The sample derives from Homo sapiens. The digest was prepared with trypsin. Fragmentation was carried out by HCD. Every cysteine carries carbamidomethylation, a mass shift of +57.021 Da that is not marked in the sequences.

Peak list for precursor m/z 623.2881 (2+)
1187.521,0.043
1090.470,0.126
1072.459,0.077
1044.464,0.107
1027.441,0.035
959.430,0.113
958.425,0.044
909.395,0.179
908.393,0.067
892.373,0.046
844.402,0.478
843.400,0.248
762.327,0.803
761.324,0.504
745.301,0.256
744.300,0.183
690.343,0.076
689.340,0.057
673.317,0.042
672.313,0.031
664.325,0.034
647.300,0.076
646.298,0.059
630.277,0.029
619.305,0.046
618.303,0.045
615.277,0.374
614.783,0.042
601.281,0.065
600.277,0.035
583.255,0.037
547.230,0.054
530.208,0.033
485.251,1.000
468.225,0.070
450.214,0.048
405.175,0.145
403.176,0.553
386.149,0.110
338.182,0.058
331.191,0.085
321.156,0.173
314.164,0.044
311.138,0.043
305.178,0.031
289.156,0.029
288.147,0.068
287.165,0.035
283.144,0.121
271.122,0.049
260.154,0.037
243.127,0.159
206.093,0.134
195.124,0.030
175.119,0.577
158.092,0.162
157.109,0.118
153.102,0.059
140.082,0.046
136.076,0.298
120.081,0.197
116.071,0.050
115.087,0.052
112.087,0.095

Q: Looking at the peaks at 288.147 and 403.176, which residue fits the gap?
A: A residue mass of 115.027, that of aspartate (D), matches the observed gap of 115.029.

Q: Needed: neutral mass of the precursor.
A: 1244.562 Da [(m/z − 1.00728) × 2].

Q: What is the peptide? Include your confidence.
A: RMDGSVDFYR, very strong, 99%

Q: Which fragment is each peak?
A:
m/z 112.087: immonium R-NH3
m/z 120.081: immonium F
m/z 136.076: immonium Y
m/z 157.109: y1-H2O
m/z 158.092: y1-NH3
m/z 175.119: y1
m/z 260.154: a2
m/z 271.122: b2-NH3
m/z 283.144: int. FY-CO
m/z 288.147: b2
m/z 311.138: int. FY
m/z 321.156: y2-NH3
m/z 338.182: y2
m/z 386.149: b3-NH3
m/z 403.176: b3
m/z 468.225: y3-NH3
m/z 485.251: y3
m/z 530.208: b5-NH3
m/z 547.230: b5
m/z 583.255: y4-NH3
m/z 600.277: y4
m/z 618.303: a6
m/z 646.298: b6
m/z 744.300: b7-NH3
m/z 761.324: b7
m/z 843.400: y7
m/z 908.393: b8
m/z 958.425: y8

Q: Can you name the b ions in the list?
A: b2, b3, b5, b6, b7 and b8.

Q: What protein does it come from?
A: Ficolin-1 (FCN1, O00602), residues 161 to 170.

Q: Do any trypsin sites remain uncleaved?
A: It contains 1, located after R1.